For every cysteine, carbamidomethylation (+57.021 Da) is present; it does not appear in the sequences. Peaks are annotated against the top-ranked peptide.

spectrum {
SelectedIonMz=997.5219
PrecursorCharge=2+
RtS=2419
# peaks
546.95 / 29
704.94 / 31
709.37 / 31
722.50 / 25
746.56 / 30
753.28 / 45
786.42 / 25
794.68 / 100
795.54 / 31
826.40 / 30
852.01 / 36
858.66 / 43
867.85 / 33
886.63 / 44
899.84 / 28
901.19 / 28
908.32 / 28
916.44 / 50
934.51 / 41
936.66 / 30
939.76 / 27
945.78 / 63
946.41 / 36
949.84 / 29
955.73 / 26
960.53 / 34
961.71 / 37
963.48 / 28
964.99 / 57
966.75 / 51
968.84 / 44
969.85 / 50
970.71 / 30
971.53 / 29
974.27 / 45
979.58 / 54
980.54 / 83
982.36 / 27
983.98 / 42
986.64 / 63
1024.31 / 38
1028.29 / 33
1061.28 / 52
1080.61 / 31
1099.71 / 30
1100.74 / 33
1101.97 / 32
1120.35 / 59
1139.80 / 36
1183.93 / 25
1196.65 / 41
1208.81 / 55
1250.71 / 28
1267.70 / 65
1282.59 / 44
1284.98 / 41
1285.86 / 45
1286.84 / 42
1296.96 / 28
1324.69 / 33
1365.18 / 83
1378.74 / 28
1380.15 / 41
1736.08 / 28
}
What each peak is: y13++ 794.68, y8 986.64, y10 1285.86, y7 858.66, y10 isotope 1286.84, y14++ 852.01, b6 709.37, y9 1099.71
Sequences that fit:
- YQDSSQWLQIDLKEIK (0.99)
Formula: C90H140N22O29 | Theoretical neutral mass: 1993.0157 Da | Precursor error: +6.8 ppm | Bonds covered: 6 of 15 | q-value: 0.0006 | Order not shown by the fragments: Y1-Q2, S4-Q6, I10-K16

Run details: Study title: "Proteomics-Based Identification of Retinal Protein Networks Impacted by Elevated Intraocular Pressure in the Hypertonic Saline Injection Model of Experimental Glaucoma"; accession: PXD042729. This sample is of Rattus norvegicus origin. Experimental condition: strain: Brown Norway; material: retina. For digestion, trypsin was used. MS/MS acquired on LTQ Orbitrap Velos. Fragment masses are of low resolution, good to about 0.5 m/z.